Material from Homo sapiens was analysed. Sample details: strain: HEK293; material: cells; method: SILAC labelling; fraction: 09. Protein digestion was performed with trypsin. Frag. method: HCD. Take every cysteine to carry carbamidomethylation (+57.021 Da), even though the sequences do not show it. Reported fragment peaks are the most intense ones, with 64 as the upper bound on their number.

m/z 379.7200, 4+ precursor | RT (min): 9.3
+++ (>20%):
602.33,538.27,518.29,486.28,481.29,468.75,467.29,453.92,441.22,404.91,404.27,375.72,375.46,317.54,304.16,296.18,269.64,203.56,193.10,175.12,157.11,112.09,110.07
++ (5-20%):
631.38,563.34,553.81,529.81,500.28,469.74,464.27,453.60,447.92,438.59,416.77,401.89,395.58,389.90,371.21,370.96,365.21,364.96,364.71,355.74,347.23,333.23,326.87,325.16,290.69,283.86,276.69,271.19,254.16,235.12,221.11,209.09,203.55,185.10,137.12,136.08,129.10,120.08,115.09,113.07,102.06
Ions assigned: [(375.46, "prec-NH3++++"), (175.12, "y_1+"), (375.72, "prec-NH3++++ isotope"), (538.27, "y_4+"), (269.64, "y_4++"), (481.29, "b_8-NH3++"), (110.07, "imm H"), (441.22, "y_3+"), (602.33, "y_10++"), (518.29, "y_8++"), (304.16, "y_2+"), (453.92, "y_11+++"), (157.11, "b_2++"), (468.75, "y_7++"), (112.09, "imm R-NH3"), (296.18, "b_2-NH3+"), (404.91, "b_10+++"), (326.87, "b_8+++"), (416.77, "b_7-NH3++"), (447.92, "b_11+++"), (464.27, "b_4-NH3+"), (283.86, "b_7+++"), (553.81, "y_9++"), (102.06, "imm E"), (235.12, "int(PH)"), (529.81, "b_9-NH3++"), (221.11, "y_3++"), (401.89, "y_10+++"), (563.34, "b_5-NH3+"), (254.16, "int(RP)"), (347.23, "b_6++"), (290.69, "b_5++"), (325.16, "y_5-H2O++")]
Top candidate: RRPAVIREPHER
Probability correct: 99%
Monoisotopic mass: 1514.8542 Da
Protein match: Ribosome biogenesis protein BMS1 homolog (BMS1, Q14692)